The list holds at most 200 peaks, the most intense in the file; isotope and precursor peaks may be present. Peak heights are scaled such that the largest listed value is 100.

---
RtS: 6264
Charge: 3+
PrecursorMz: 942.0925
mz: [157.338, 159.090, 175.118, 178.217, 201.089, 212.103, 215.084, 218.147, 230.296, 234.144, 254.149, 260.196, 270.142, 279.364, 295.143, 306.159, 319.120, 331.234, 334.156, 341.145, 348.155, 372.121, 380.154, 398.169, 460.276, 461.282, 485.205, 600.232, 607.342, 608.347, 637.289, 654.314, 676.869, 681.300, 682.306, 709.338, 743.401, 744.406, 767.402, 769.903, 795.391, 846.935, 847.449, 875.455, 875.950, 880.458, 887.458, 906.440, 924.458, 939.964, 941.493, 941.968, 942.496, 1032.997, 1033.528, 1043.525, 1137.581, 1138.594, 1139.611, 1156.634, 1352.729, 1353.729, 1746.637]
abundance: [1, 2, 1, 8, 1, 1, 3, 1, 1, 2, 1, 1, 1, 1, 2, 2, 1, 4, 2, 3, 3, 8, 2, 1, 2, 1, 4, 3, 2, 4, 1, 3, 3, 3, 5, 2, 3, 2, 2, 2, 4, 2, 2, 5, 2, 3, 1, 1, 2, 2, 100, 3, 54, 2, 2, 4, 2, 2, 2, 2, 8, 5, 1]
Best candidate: C(pyrocam)VELDC(cam)WEGPGGEPVIYHGHTLTSK
Conf.: 70%
Alternatives: nothing close
Neutral mass: 2823.256 Da
Ions assigned: immonium W 159.09 | internal GPG 212.10 | a2 215.08 | y2 234.14 | internal EGPG 341.15 | b3 372.12 | b4 485.21 | b5 600.23 | y12 2+ 676.87 | y7 743.40 | y7 iso1 744.41 | y14 2+ 769.90 | y16 2+ 846.94 | y17 2+ 875.46 | y17 2+ iso1 875.95 | y8 880.46 | y18 2+ 939.96 | y19 2+ 1033.00 | y9 1043.53 | y10-H2O 1138.59 | y12 1352.73 | y12 iso1 1353.73

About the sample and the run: Organism of origin: Homo sapiens. Sample details: material: retinal pigment epithelium, organelle-enriched fraction; clinical group: early AMD (Minnesota Grading System stage 2). Digestion: trypsin. The instrument used was Orbitrap Fusion Lumos.